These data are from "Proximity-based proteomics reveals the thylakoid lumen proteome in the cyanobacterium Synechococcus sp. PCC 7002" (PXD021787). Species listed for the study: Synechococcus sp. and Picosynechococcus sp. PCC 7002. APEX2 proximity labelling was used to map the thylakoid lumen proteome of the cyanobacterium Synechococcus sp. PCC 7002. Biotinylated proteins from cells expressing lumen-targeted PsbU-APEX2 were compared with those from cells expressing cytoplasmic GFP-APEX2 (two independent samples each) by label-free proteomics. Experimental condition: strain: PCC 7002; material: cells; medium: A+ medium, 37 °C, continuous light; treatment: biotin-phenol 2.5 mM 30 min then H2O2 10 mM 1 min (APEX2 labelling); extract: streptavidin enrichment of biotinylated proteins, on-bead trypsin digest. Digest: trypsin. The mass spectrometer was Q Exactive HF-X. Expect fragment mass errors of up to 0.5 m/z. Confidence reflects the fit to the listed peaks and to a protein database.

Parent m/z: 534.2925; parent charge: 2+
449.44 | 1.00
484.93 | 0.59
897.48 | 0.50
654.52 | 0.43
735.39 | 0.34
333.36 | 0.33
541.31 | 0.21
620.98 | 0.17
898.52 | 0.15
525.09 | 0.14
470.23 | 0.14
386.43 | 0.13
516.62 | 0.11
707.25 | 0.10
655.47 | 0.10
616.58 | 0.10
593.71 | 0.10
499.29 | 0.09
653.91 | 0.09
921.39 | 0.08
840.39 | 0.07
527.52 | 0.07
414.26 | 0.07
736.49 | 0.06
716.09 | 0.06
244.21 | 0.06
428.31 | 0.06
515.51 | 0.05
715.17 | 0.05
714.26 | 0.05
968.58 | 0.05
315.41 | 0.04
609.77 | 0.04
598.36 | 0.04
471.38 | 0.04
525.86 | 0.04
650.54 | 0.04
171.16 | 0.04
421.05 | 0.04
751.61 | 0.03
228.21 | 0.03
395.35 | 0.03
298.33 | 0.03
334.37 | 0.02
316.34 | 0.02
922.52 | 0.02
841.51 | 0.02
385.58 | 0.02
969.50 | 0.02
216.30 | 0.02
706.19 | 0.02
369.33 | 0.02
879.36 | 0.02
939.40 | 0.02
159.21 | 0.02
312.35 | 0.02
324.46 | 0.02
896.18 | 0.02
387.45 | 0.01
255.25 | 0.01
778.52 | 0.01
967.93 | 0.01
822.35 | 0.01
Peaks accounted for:
m/z 333.36: y2+
m/z 470.23: y3+
m/z 541.31: y4+
m/z 654.52: y5+
m/z 840.39: y6+
m/z 897.48: y7+
m/z 449.44: y7++
m/z 968.58: y8+
m/z 484.93: y8++
m/z 171.16: b2+
m/z 228.21: b3+
m/z 414.26: b4+
m/z 598.36: b6+
m/z 735.39: b7+
m/z 921.39: b8+
m/z 499.29: a5+
m/z 525.09: p-H2O++
m/z 471.38: y3+ isotope
m/z 655.47: y5+ isotope
m/z 736.49: b7+ isotope
m/z 841.51: y6+ isotope
m/z 898.52: y7+ isotope
m/z 922.52: b8+ isotope
m/z 969.50: y8+ isotope
Sequence: VAGWLAHWK
Certainty: 0.99
Theoretical neutral mass: 1066.5712 Da; Share of listed intensity explained: 72%; Observed mass: 1066.570 Da; Order taken from the database: none